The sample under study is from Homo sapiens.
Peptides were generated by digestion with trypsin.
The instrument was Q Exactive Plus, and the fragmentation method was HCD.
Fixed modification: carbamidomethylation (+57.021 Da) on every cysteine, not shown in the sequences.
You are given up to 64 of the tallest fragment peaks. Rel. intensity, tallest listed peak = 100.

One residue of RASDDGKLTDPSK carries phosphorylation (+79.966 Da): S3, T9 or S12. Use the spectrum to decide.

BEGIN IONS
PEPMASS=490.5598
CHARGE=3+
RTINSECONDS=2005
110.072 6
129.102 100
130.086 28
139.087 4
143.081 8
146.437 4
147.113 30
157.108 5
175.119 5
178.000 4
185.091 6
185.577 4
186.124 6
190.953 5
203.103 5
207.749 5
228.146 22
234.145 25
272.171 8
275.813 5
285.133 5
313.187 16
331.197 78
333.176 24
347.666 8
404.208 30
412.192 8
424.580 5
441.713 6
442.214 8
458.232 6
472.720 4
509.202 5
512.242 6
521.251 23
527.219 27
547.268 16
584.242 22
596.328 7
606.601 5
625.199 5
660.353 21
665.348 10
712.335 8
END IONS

The site is S3: RAS[+79.9663]DDGKLTDPSK. Judged by y5 at 547.268, b5 at 625.199 and y6 at 660.353, the fit is to S3 and not to T9. The ion evidence from y2 at 234.145, y3 at 331.197 and y6 at 660.353 matches a modified S3 and not a modification on S12.

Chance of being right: 99%
Assignments: 147.113 -> y1 +K, 234.145 -> y2 +S, 331.197 -> y3 +P, 547.268 -> y5 +TD, 660.353 -> y6 +L, 228.146 -> b2 +RA, 625.199 -> b5 +S[+79.9663]DD, 129.102 -> y1-H2O, 130.086 -> y1-NH3, 313.187 -> y3-H2O, 412.192 -> b4-H3PO4, 527.219 -> b5-H3PO4, 584.242 -> b6-H3PO4, 712.335 -> b7-H3PO4, 521.251 -> b10-H3PO4^2, 185.091 -> internal PS, 186.124 -> internal GK